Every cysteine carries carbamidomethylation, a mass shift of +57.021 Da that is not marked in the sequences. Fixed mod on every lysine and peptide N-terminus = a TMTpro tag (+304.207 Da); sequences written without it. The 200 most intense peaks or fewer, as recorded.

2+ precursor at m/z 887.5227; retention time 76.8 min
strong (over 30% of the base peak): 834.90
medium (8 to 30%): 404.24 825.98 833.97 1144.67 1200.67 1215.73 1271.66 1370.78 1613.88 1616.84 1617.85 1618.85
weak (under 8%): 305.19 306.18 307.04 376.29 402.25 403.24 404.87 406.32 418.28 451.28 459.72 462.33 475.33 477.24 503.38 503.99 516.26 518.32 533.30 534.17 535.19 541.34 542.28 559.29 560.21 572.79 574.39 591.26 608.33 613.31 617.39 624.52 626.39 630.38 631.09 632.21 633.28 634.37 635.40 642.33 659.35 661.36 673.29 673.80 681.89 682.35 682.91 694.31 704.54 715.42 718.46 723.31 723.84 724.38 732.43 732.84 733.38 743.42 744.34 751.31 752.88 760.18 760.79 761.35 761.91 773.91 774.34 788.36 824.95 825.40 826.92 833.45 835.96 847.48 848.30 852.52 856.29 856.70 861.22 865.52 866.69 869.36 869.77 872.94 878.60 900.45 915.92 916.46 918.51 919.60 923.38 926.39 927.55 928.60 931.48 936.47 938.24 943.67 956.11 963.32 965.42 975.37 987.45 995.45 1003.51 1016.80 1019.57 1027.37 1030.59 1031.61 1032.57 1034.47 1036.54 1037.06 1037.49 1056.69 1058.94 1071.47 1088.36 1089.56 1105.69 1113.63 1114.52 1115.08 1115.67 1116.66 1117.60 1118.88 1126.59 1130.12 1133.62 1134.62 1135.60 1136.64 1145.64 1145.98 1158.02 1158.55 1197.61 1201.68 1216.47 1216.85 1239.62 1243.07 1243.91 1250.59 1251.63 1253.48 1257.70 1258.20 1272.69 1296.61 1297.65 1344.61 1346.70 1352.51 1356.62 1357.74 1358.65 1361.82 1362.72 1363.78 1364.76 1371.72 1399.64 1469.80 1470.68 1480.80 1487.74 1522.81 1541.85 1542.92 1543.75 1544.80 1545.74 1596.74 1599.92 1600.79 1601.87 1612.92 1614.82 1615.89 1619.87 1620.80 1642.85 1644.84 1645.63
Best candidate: VVASGEALLAPSVTR, confident, 99%
Modifications: only the fixed ones | Chemical formula: C72[13C]7H137N19[15N]2O24 | Calculated monoisotopic mass: 1773.0321 Da | Mass error: -0.7 ppm | Bond coverage: 9 of 14 | Protein match: Two-component system response regulator (KY5_2456, A0A291Q7S4) | Location: 122-136 | Taxon: Streptomyces formicae
Annotated peaks: 1370.78 -> y14, 1271.66 -> y13, 1215.73 -> b10, 404.24 -> b1, 1200.67 -> y12, 1144.67 -> b9, 559.29 -> y5, 1371.72 -> y14 isotope, 847.48 -> b6, 503.38 -> b2, 1031.61 -> b8, 630.38 -> y6, 878.60 -> precursor-H2O 2+, 1113.63 -> y11, 927.55 -> y9, 574.39 -> b3, 918.51 -> b7, 743.42 -> y7, 376.29 -> a1, 1272.69 -> y13 isotope, 848.30 -> b6 isotope, 1201.68 -> y12 isotope, 1145.64 -> b9 isotope, 744.34 -> y7 isotope, 928.60 -> y9 isotope, 1032.57 -> b8 isotope, 1114.52 -> y11 isotope, 560.21 -> y5 isotope, 919.60 -> b7 isotope

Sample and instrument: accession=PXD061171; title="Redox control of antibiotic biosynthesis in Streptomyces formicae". Organism(s): Streptomyces formicae. The study examines how the formicamycin biosynthetic gene cluster in Streptomyces formicae is regulated by its pathway-specific regulators, including the redox-sensitive MarR-family repressor ForJ. Whole-cell proteomics compared wild type with a forJ deletion mutant grown on solid medium, using TMT16plex multiplexing with high-pH reversed-phase fractionation. Experimental condition: material: whole-cell biomass; medium: SFM agar; time: 5 days growth. The protein sample was treated with trypsin for digestion. The instrument was Orbitrap Eclipse, and the fragmentation method was CID. MS2 resolution: low (0.5 m/z tolerance).